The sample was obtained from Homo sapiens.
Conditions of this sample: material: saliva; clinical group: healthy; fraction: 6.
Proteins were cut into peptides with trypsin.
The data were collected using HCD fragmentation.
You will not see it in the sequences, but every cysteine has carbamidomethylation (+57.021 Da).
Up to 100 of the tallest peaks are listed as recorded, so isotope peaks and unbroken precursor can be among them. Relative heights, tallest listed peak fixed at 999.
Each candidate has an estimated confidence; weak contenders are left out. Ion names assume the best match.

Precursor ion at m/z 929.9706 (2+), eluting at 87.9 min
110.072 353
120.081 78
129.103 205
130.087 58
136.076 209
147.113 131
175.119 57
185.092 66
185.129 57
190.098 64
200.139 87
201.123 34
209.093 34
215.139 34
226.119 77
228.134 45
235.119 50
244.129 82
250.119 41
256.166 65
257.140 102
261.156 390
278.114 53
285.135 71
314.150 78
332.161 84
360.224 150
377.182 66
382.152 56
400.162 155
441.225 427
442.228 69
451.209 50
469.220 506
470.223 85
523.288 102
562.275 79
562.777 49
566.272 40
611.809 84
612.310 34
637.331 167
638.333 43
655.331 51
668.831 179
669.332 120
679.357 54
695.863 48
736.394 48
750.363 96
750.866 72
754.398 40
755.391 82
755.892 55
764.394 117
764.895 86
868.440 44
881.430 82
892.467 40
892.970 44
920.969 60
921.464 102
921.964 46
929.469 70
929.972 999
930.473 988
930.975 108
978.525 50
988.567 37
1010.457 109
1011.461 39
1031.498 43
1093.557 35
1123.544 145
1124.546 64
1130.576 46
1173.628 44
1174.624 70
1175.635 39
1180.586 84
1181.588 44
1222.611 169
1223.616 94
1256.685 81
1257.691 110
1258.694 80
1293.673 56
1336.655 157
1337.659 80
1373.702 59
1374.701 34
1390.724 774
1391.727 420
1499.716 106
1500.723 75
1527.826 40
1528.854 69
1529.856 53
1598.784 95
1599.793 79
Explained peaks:
110.07,imm(H)
120.08,imm(F)
129.10,y(1)-H2O+
130.09,y(1)-NH3+
136.08,imm(Y)
147.11,y(1)+
185.09,b(2)+
201.12,LS internal
235.12,HP internal
244.13,y(2)-NH3+
250.12,NY-CO internal
257.14,FH-CO internal
261.16,y(2)+
278.11,NY internal
285.14,FH internal
314.15,b(3)-H2O+
332.16,b(3)+
360.22,y(3)+
377.18,VNY internal
441.23,a(4)+
442.23,a(4)+ iso1
451.21,b(4)-H2O+
469.22,b(4)+
470.22,b(4)+ iso1
523.29,y(4)+
562.28,b(10)++
562.78,b(10)++ iso1
566.27,b(5)+
611.81,b(11)++
612.31,b(11)++ iso1
637.33,y(5)+
638.33,y(5)+ iso1
655.33,PLSDEL internal
668.83,b(12)++
669.33,b(12)++ iso1
679.36,b(6)+
695.86,y(12)++
736.39,y(6)+
750.36,b(13)++
750.87,b(13)++ iso1
755.39,y(13)-H2O++
755.89,y(13)-H2O++ iso1
764.39,y(13)++
764.90,y(13)++ iso1
920.97,prec-H2O++
921.46,prec-NH3++
921.96,prec-NH3++ iso1
929.97,prec++
930.47,prec++ iso1
930.98,prec++ iso2
978.53,y(8)+
1010.46,b(9)+
1011.46,b(9)+ iso1
1093.56,y(9)+
1123.54,b(10)+
1124.55,b(10)+ iso1
1180.59,y(10)+
1181.59,y(10)+ iso1
1222.61,b(11)+
1223.62,b(11)+ iso1
1293.67,y(11)+
1336.66,b(12)+
1337.66,b(12)+ iso1
1373.70,y(12)-NH3+
1374.70,y(12)-NH3+ iso1
1390.72,y(12)+
1391.73,y(12)+ iso1
1499.72,b(13)+
1500.72,b(13)+ iso1
1598.78,b(14)+
1599.79,b(14)+ iso1
Likeliest peptide: PSFHPLSDELVNYVNK (99%)
Formula: C85H127N21O26
Theoretical neutral mass: 1857.9261 Da
Mass error: +0.3 ppm
Matched intensity: 85%
Species: Homo sapiens
Precursor neutral mass: 1857.927 Da
Order not shown by the fragments: P1-S2